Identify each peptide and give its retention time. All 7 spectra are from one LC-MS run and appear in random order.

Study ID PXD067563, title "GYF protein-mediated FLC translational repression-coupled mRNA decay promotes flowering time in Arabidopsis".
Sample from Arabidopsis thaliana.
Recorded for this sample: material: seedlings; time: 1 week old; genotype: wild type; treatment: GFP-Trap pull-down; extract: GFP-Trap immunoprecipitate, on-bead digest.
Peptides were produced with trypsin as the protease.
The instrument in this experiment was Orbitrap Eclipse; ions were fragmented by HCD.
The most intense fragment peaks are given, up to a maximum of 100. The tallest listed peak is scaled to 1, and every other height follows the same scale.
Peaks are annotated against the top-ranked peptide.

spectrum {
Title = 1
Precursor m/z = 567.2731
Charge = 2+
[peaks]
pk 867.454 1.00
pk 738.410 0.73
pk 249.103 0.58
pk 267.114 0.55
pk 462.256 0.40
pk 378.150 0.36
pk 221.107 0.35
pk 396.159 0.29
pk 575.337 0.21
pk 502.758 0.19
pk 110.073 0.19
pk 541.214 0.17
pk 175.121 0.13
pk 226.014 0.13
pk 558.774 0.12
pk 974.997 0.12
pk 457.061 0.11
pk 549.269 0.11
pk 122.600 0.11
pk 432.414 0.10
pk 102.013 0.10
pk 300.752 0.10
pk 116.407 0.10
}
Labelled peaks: 175.121 [y1], 462.256 [y4], 575.337 [y5], 738.410 [y6], 867.454 [y7], 502.758 [y8(2+)], 267.114 [b2], 396.159 [b3], 249.103 [b2-H2O], 378.150 [b3-H2O], 541.214 [b4-H2O], 558.774 [p-NH3(2+)], 110.073 [immonium H]
Call: EHEYIGMVR
Est. probability: 0.99
Eluted at 27.1 min

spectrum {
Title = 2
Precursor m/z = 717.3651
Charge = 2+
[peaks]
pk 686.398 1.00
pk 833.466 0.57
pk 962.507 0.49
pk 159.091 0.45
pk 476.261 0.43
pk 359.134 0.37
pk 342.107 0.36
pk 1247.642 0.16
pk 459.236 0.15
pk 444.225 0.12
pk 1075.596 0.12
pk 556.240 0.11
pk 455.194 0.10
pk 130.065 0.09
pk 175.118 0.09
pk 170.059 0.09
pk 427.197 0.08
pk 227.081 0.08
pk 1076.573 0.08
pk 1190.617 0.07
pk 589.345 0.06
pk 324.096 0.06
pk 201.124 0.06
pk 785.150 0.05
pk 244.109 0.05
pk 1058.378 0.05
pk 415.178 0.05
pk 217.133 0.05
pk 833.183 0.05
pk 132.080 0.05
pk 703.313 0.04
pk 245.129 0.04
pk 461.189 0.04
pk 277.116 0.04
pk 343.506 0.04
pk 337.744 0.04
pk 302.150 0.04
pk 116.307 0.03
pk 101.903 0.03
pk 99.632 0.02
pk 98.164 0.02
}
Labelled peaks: 175.118 [y1], 476.261 [y4], 589.345 [y5], 686.398 [y6], 833.466 [y7], 962.507 [y8], 1075.596 [y9], 1190.617 [y10], 1247.642 [y11], 244.109 [b2], 359.134 [b3], 459.236 [y4-NH3], 217.133 [internal-FP-CO], 245.129 [internal-FP], 277.116 [internal-EF], 302.150 [internal-PFG], 159.091 [immonium W]
Call: WGDIEFPLPFGR
Est. probability: 0.99
Eluted at 79.4 min

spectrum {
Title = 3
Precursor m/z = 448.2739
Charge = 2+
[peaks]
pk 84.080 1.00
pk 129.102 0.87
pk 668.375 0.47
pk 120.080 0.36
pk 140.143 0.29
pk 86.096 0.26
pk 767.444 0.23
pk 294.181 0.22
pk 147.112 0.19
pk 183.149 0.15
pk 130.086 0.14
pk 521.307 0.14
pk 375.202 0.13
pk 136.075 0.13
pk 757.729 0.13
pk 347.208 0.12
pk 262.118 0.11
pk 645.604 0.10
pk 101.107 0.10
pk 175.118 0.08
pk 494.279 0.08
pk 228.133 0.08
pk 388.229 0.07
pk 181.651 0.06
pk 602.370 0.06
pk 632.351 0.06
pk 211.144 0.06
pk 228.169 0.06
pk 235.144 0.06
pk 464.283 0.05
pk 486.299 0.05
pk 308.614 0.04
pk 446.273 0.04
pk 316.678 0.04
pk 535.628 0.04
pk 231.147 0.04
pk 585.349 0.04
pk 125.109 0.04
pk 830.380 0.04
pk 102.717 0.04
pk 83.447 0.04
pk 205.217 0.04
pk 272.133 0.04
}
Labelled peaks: 147.112 [y1], 294.181 [y2], 464.283 [y4], 521.307 [y5], 668.375 [y6], 767.444 [y7], 228.169 [b2], 602.370 [b6], 129.102 [y1-H2O], 130.086 [y1-NH3], 446.273 [y4-H2O], 211.144 [b2-NH3], 101.107 [a1], 228.133 [internal-GGL], 262.118 [internal-FGG], 375.202 [internal-FGGL], 84.080 [immonium K-NH3], 86.096 [immonium L/I], 120.080 [immonium F]
Call: KVFGGLFK
Est. probability: 0.99
Eluted at 38.2 min

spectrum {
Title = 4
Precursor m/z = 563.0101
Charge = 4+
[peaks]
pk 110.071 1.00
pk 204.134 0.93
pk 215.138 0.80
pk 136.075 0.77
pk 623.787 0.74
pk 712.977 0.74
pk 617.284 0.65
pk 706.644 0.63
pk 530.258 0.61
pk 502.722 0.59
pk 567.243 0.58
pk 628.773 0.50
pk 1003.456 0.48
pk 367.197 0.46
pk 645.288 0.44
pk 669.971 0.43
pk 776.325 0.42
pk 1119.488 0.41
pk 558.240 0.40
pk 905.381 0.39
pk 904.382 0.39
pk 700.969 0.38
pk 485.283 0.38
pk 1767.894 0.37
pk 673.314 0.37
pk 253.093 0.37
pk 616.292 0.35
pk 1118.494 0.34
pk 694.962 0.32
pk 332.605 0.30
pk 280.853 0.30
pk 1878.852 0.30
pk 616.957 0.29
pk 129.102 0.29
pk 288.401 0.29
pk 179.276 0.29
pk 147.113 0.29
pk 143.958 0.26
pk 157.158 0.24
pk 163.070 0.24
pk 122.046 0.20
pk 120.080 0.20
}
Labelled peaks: 147.113 [y1], 204.134 [y2], 367.197 [y3], 530.258 [y4], 645.288 [y5], 776.325 [y6], 904.382 [y7], 1003.456 [y8], 1118.494 [y9], 623.787 [b11(2+)], 673.314 [b12(2+)], 129.102 [y1-H2O], 215.138 [a2], 253.093 [internal-HD], 110.071 [immonium H], 136.075 [immonium Y], 905.381 [y7 iso1], 1119.488 [y9 iso1]
Call: IETGHEDIVHDVQMDYYGK
Est. probability: 0.98
Eluted at 46.0 min

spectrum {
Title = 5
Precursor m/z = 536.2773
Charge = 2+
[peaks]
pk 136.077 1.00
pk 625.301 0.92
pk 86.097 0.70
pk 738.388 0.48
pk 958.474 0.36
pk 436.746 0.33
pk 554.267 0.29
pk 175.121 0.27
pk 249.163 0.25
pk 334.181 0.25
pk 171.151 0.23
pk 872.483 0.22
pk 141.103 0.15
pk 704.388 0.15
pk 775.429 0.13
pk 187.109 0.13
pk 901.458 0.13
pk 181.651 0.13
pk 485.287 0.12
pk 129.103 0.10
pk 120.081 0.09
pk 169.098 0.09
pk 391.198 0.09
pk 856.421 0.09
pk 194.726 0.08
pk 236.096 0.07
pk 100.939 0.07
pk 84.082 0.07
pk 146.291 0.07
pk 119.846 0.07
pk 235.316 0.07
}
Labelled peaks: 175.121 [y1], 391.198 [y3], 554.267 [y4], 625.301 [y5], 738.388 [y6], 901.458 [y7], 958.474 [y8], 334.181 [b3], 86.097 [immonium L/I], 136.077 [immonium Y]
Call: LGYIAYSER
Est. probability: 0.99
Eluted at 35.0 min

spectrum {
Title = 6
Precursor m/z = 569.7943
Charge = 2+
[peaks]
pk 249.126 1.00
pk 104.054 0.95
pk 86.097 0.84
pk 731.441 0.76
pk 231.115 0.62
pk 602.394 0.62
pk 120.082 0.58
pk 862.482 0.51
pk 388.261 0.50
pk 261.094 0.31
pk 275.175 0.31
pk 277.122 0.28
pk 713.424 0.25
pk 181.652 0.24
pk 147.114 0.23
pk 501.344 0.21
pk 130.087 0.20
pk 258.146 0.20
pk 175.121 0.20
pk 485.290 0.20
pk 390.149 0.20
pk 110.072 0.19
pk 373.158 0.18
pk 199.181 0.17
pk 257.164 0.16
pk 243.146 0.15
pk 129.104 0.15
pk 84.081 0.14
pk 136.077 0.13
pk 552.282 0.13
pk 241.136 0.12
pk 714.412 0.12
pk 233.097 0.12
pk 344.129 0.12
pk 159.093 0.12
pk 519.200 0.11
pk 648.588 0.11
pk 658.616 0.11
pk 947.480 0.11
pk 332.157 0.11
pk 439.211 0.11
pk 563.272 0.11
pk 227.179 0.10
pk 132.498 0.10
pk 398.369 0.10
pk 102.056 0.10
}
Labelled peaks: 147.114 [y1], 275.175 [y2], 388.261 [y3], 501.344 [y4], 602.394 [y5], 731.441 [y6], 862.482 [y7], 277.122 [b2], 129.104 [y1-H2O], 130.087 [y1-NH3], 257.164 [y2-H2O], 258.146 [y2-NH3], 713.424 [y6-H2O], 714.412 [y6-NH3], 390.149 [b3-H2O], 519.200 [b4-H2O], 102.056 [a1], 249.126 [a2], 199.181 [internal-LL-CO], 227.179 [internal-LL], 233.097 [internal-ME-CO], 261.094 [internal-ME], 84.081 [immonium K-NH3], 86.097 [immonium L/I], 104.054 [immonium M], 120.082 [immonium F]
Call: EFMETLLQK
Est. probability: 0.99
Eluted at 53.7 min

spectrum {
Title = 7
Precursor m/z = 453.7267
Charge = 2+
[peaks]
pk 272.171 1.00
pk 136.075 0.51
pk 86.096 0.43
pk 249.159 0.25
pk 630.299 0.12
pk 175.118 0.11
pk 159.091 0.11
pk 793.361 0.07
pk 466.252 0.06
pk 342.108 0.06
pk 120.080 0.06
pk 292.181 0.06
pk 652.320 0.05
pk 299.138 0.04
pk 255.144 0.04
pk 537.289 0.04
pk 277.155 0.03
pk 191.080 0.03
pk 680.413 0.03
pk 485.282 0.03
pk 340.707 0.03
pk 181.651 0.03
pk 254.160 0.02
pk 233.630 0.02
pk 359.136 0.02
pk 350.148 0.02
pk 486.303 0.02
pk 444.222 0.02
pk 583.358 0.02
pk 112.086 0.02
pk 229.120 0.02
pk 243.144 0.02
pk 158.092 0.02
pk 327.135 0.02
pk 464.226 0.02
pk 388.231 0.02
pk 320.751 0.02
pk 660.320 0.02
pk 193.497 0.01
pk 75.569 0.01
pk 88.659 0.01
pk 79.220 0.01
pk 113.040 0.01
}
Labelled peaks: 175.118 [y1], 272.171 [y2], 444.222 [y4], 630.299 [y5], 793.361 [y6], 277.155 [b2], 158.092 [y1-NH3], 254.160 [y2-H2O], 255.144 [y2-NH3], 249.159 [a2], 350.148 [internal-YW], 359.136 [internal-WGD], 86.096 [immonium L/I], 112.086 [immonium R-NH3], 136.075 [immonium Y], 159.091 [immonium W]
Call: IYWGDPR
Est. probability: 0.99
Eluted at 34.9 min